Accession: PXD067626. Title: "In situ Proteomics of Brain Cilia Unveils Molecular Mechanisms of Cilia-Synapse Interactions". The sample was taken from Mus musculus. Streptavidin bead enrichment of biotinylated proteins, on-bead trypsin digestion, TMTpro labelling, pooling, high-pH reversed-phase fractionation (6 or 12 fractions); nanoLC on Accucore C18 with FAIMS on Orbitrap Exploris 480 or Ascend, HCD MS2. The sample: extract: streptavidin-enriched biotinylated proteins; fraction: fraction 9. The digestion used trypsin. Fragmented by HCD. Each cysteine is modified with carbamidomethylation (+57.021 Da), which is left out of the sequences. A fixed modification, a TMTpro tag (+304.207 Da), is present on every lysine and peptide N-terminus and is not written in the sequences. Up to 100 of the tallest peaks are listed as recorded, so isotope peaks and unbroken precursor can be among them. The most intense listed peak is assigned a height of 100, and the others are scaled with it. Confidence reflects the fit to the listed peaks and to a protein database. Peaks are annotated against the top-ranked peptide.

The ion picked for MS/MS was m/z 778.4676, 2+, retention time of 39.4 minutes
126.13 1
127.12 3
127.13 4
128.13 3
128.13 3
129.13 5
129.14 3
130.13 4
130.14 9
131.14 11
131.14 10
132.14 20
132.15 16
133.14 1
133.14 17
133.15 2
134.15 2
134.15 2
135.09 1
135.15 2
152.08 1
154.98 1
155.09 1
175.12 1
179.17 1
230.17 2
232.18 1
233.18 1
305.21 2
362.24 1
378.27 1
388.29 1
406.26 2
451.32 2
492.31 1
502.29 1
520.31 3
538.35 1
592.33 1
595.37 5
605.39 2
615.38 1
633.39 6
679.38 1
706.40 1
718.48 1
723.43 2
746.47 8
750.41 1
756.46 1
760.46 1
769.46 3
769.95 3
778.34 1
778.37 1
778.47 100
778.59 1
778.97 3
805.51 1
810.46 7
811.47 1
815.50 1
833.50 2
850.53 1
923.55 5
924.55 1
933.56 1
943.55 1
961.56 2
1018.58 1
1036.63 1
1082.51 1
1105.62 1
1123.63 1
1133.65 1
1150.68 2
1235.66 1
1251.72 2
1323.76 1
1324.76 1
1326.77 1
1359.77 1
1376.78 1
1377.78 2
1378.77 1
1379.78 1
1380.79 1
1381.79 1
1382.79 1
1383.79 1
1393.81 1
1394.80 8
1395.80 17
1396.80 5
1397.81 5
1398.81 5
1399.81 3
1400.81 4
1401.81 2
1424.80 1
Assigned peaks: reporter ion = 126.13, reporter ion = 127.12, reporter ion = 127.13, reporter ion = 128.13, reporter ion = 128.13, reporter ion = 129.13, reporter ion = 129.14, reporter ion = 130.13, reporter ion = 130.14, reporter ion = 131.14, reporter ion = 131.14, reporter ion = 132.14, reporter ion = 132.15, reporter ion = 133.14, reporter ion = 133.14, reporter ion = 133.15, reporter ion = 134.15, reporter ion = 134.15, reporter ion = 135.15, cleaved tag = 305.21, a1 = 378.27, b1 = 406.26, y1 = 451.32, a2 = 492.31, b2-H2O = 502.29, b2 = 520.31, y2 = 538.35, y3 = 595.37, a3 = 605.39, b3-H2O = 615.38, b3 = 633.39, y4-NH3 = 706.40, a4 = 718.48, y4 = 723.43, b4 = 746.47, prec-H2O++ = 769.46, prec-NH3++ = 769.95, prec++ = 778.47, prec++ M+1 = 778.97, a5 = 805.51, y5 = 810.46, y5 M+1 = 811.47, b5-H2O = 815.50, b5 = 833.50, y6 = 923.55, y6 M+1 = 924.55, a6 = 933.56, b6-H2O = 943.55, b6 = 961.56, b7 = 1018.58, y7 = 1036.63, b8 = 1105.62, y8-NH3 = 1133.65, y8 = 1150.68
Top hit: TNILSQGSK 99%
Mods: only the fixed ones
Chemical formula: C55[13C]14H120N14[15N]4O21
Theoretical neutral mass: 1554.9227 Da
Precursor mass error: -1.3 ppm
From protein: General vesicular transport factor p115 (Uso1, Q9Z1Z0)
Protein positions: 479-487
Protein's organism: Mus musculus